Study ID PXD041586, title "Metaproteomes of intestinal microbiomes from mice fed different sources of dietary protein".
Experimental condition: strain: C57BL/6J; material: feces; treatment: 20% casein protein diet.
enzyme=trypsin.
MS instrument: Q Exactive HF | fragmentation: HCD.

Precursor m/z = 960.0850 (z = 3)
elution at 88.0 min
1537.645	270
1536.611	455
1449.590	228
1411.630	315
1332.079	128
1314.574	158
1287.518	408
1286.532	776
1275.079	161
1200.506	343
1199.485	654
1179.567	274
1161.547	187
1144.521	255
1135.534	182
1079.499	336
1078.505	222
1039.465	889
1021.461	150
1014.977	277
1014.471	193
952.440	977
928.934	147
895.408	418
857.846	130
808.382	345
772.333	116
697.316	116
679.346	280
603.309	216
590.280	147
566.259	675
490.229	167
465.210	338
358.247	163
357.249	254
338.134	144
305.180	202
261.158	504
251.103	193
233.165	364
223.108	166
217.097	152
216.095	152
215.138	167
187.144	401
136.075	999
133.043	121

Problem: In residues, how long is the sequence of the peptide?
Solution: Residues: 25.

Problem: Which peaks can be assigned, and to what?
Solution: 305.180 = y3 +SAK | 465.210 = y4 +C(cam) | 566.259 = y5 +T | 679.346 = y6 +I | 808.382 = y7 +E | 895.408 = y8 +S | 952.440 = y9 +G | 1039.465 = y10 +S | 1199.485 = y11 +C(cam) | 1286.532 = y12 +S | 1449.590 = y13 +Y | 1536.611 = y14 +S | 261.158 = b2 +FL | 603.309 = b5 +IDN | 1078.505 = b9 | 1179.567 = b10 +T | 1021.461 = y10-H2O | 1161.547 = b10-H2O | 1411.630 = b12-H2O | 233.165 = a2 | 187.144 = internal IT-CO | 215.138 = internal IT | 216.095 = internal TN | 223.108 = internal YS-CO | 251.103 = internal YS | 338.134 = internal SYS | 133.043 = imm. C(cam) | 136.075 = imm. Y

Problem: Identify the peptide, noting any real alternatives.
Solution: FLIDNPYTNTYSYSC(cam)SGSEITC(cam)SAK
Confidence: probable